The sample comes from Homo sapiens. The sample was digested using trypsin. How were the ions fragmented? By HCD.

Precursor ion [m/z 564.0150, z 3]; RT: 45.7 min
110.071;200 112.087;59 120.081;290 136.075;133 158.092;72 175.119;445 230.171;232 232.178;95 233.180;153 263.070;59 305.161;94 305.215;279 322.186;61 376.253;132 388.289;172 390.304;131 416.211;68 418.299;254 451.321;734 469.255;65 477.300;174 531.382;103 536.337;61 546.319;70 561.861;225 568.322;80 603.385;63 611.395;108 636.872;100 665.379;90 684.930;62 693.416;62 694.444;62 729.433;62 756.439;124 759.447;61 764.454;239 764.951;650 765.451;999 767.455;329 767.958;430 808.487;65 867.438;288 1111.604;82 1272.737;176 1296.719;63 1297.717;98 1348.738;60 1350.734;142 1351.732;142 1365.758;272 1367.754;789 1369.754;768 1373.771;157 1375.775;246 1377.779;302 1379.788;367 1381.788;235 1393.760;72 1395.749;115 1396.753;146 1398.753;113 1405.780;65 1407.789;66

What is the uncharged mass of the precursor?
A neutral mass of 1689.023 Da follows from (m/z − 1.00728) × 3.

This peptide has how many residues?
9 residues.

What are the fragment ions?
{"175.119": "y1", "322.186": "y2", "469.255": "y3", "568.322": "y4", "1272.737": "y8", "636.872": "y8++", "418.299": "b1", "603.385": "b3", "561.861": "b5++", "611.395": "b6++", "684.930": "b7++", "158.092": "y1-NH3", "305.161": "y2-NH3", "390.304": "a1", "112.087": "imm. R-NH3", "120.081": "imm. F", "305.215": "tag ion"}

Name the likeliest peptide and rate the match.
{"(+304.21)-IGQSK(+304.21)VFFR": "secure, 99%"}

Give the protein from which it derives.
Myosin-9 (MYH9, P35579), residues 756 to 764.

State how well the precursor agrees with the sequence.
The deviation from the calculated m/z of 564.0147 is +0.5 ppm.

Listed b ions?
b1, b3, b5, b6 and b7.

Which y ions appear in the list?
y1, y2, y3, y4 and y8.